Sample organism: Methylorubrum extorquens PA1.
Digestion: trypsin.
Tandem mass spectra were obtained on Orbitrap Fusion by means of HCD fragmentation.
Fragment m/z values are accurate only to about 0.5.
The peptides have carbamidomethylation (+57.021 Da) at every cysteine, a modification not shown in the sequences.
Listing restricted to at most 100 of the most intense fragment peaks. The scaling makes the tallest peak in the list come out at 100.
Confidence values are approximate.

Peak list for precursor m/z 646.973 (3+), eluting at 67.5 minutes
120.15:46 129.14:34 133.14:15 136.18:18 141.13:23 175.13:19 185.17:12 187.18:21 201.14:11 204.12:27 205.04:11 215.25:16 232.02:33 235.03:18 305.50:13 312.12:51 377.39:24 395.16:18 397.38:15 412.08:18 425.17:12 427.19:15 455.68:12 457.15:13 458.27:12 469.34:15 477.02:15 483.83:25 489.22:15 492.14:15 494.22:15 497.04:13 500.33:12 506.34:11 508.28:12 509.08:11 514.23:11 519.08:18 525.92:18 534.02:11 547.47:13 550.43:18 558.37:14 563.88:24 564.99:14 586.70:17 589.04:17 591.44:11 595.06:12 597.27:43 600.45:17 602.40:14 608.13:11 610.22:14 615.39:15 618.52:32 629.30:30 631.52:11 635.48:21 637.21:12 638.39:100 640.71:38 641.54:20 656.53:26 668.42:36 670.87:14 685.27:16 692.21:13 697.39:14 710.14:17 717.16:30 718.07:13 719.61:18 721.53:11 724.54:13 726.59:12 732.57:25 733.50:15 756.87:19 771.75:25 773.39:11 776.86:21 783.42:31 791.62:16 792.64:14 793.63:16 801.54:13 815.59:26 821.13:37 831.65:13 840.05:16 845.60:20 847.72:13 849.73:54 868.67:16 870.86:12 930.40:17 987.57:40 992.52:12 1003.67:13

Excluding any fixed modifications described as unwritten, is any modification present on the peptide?
None to report.

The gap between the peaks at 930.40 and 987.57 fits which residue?
gap=57.17; residue=glycine (G); residue mass=57.02

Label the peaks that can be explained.
312.12 (y2) | 120.15 (imm. F) | 597.27 (y5) | 987.57 (y9) | 668.42 (y6) | 232.02 (b2) | 783.42 (y7) | 204.12 (a2) | 175.13 (y1) | 756.87 (b14 2+) | 136.18 (imm. Y) | 395.16 (b3) | 930.40 (y8) | 477.02 (b8 2+) | 133.14 (a1) | 427.19 (y3) | 494.22 (y9 2+) | 508.28 (b4 or y4-H2O)

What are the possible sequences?
CAYLTETLGFDAAVDHR (confidence 99%)

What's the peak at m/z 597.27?
It is y5 at m/z 597.27: the last 5 residues (AVDHR), charge 1+.

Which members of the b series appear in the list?
b2, b3, b8 and b14.

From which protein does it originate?
NADP-dependent oxidoreductase (KEC54_12680, A0AAX3WN35), residues 184 to 200; number of other genes with the same peptide: 2.

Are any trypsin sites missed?
Count: 0.